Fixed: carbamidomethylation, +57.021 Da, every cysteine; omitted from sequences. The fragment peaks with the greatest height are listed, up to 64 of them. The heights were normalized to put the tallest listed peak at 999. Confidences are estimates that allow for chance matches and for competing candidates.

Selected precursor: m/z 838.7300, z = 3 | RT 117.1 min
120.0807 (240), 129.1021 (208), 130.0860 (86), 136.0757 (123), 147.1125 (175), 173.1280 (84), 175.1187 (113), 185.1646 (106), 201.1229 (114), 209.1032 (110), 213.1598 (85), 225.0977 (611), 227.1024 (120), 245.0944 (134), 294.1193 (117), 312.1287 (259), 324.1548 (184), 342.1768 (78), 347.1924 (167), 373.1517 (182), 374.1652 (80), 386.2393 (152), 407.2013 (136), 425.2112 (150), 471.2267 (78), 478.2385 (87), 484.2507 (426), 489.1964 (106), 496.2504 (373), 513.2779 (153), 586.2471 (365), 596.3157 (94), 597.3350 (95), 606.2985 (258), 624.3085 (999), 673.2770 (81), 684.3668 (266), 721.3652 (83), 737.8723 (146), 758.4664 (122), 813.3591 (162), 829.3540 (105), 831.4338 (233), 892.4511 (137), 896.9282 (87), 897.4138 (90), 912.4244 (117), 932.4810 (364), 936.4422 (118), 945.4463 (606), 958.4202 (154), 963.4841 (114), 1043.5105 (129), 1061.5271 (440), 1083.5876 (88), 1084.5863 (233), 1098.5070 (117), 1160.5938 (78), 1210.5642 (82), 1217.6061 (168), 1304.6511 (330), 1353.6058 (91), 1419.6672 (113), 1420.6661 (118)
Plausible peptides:
1. SHSLAQPPEFDSGVETFSIHAEK isolated at M+1 - 0.90
PTMs: none | Theoretical neutral mass: 2512.1870 Da | Backbone bonds with an ion: 18 of 22
Marked peaks:
y(1)	147.11
y(3)	347.19
y(4)	484.25
y(5)	597.34
y(6)	684.37
y(7)	831.43
y(8)	932.48
y(9)	1061.53
y(10)	1160.59
y(11)	1217.61
y(12)	1304.65
y(13)	1419.67
y(16)^2+	896.93
y(17)^2+	945.45
b(2)	225.10
b(3)	312.13
b(4)	425.21
b(5)	496.25
b(6)	624.31
b(7)	721.37
b(13)	1353.61
y(1)-H2O	129.10
y(1)-NH3	130.09
y(9)-H2O	1043.51
y(17)-H2O^2+	936.44
b(3)-H2O	294.12
b(4)-H2O	407.20
b(5)-H2O	478.24
b(6)-H2O	606.30
a(6)	596.32
internal SL-CO	173.13
internal SL	201.12
internal HA	209.10
internal PE	227.10
internal PPE	324.15
internal PEFD	489.20
internal PPEFD	586.25
internal PPEFDS	673.28
immonium F	120.08
y(13) M+1	1420.67

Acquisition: The sample comes from Homo sapiens. Recorded for this sample: run type: fraction series; strain: HEK293; material: cells; dose: 250 µg peptide; fraction: 03. Digestion enzyme: trypsin. The technique used to fragment the peptides was HCD.